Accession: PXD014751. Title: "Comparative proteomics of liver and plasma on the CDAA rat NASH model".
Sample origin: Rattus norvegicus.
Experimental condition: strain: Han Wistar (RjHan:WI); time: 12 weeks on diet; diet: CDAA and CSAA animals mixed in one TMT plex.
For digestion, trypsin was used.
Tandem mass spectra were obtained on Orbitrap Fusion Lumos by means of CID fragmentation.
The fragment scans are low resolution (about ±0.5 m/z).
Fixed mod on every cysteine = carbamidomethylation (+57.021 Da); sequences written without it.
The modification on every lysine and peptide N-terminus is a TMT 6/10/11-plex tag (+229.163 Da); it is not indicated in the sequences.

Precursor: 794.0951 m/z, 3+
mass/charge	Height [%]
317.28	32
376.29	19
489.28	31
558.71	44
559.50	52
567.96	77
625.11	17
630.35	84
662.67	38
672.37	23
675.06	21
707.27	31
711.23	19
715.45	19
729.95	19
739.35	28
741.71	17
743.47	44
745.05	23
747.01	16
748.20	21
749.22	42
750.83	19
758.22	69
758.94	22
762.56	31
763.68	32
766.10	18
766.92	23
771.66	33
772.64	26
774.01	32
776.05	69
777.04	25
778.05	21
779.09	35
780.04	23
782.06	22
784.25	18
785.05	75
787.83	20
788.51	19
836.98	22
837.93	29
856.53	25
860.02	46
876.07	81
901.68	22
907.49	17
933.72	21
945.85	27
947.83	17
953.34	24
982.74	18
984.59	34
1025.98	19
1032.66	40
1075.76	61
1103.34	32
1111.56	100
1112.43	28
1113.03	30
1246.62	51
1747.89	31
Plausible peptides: {"SVVDLIQFDQEEDTKR": 0.99}
Calculated monoisotopic mass: 2379.2687 Da
Error: -2.2 ppm
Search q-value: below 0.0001
Source protein: Ufm1-specific protease 2 (Ufsp2, Q5XIB4)
Residues: 75-90
Taxon: Rattus norvegicus
Residues whose order the peaks leave open: Q10-D13, T14-K15
Peak annotations: 317.28 is b(1) or y(3)++, 567.96 is y(7)++, 625.11 is y(8)++, 630.35 is b(4), 715.45 is a(5), 743.47 is b(5), 856.53 is b(6), 876.07 is y(12)++, 933.72 is y(13)++, 984.59 is b(7), 1032.66 is y(15)++, 1103.34 is b(15)++, 1246.62 is b(9), 1747.89 is b(13)